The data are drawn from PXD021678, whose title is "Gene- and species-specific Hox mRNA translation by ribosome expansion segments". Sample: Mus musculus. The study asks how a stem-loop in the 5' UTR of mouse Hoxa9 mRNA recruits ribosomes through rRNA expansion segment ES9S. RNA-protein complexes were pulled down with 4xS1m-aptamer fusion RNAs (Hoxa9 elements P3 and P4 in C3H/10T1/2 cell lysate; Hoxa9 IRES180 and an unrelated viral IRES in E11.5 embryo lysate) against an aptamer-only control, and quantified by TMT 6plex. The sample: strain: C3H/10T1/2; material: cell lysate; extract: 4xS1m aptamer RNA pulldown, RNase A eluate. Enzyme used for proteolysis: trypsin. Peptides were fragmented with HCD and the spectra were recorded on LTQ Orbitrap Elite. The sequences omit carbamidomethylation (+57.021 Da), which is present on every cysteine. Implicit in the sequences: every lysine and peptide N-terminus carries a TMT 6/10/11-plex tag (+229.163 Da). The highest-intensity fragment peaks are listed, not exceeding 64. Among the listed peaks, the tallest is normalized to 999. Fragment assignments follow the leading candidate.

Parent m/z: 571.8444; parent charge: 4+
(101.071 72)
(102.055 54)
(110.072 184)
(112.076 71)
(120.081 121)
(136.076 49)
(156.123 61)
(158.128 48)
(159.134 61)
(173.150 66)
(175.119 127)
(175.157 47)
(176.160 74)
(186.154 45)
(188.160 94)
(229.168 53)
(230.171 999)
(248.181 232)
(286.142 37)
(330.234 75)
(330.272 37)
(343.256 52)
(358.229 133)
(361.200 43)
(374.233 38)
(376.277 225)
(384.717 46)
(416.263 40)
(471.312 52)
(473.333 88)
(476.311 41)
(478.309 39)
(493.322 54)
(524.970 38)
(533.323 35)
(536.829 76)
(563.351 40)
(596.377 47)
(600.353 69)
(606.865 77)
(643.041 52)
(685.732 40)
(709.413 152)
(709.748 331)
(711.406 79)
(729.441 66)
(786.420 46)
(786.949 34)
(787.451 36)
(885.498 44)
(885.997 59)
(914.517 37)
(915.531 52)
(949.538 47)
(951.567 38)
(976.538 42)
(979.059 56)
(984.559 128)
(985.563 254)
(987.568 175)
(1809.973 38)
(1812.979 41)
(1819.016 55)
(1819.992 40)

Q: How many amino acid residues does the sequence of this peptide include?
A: It contains 11 residues.

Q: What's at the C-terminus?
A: K, that is, lysine.

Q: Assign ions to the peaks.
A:
376.28	y1
476.31	y4++
533.32	y5++
606.87	y6++
643.04	y10+++
358.23	b1
471.31	b2
600.35	b3
536.83	b5++
330.23	a1
101.07	Q immonium
102.06	E immonium
120.08	F immonium
230.17	tag ion

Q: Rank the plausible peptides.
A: QLEKDFNSMKK
Assignment confidence: 0.99